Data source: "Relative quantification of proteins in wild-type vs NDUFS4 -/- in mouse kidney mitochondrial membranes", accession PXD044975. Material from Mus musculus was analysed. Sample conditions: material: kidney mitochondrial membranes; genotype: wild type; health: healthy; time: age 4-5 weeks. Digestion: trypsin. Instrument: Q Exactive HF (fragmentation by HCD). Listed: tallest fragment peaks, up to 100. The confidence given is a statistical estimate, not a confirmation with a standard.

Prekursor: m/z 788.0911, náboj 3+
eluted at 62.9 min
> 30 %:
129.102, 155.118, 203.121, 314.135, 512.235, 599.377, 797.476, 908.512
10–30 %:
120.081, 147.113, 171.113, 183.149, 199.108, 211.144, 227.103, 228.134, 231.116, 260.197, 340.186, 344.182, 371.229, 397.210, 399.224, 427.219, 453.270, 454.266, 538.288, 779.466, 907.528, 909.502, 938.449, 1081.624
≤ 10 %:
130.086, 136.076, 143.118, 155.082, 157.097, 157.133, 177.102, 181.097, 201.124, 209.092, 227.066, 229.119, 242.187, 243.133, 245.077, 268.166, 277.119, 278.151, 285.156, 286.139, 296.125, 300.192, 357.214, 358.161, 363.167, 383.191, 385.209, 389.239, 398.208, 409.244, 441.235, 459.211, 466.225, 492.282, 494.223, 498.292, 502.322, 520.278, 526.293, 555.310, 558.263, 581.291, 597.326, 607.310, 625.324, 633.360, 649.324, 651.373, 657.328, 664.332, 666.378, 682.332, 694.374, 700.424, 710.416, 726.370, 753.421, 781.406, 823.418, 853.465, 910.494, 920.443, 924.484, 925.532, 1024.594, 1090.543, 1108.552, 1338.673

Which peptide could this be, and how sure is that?
VMPTDLPGLEDLGVQPTPLELK
Conf.: 0.99

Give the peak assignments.
y1-H2O = 129.102; y1-NH3 = 130.086; y1 = 147.113; a2 = 203.121; b2 = 231.116; y2-H2O = 242.187; y2 = 260.197; int LPG = 268.166; int GVQ = 285.156; int DLG = 286.139; int PTD-H2O = 296.125; y5++ = 300.192; int PTD = 314.135; int PLE = 340.186; int LED = 358.161; y3-H2O = 371.229; int DLPG = 383.191; int DLGV = 385.209; y3 = 389.239; int PGLE = 397.210; int PTPL = 409.244; int PTDL = 427.219; int TPLE = 441.235; int PLEL = 453.270; y8-H2O++ = 454.266; y4 = 502.322; int PGLED = 512.235; int PTPLE = 538.288; int PTDLPG = 581.291; y5 = 599.377; int PTPLEL = 651.373; b6 = 657.328; y6 = 700.424; y7-H2O = 779.466; y7 = 797.476; y16++ = 853.465; y8-H2O = 907.528; y8-NH3 = 908.512; b9 = 924.484; y8 = 925.532; y9 = 1024.594; y10 = 1081.624

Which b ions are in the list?
b2, b6 and b9.

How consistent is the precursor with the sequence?
The mass error is +0.6 ppm, as the calculated m/z is 788.0907.

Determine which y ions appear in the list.
y1, y2, y3, y4, y5, y6, y7, y8, y9, y10 and y16.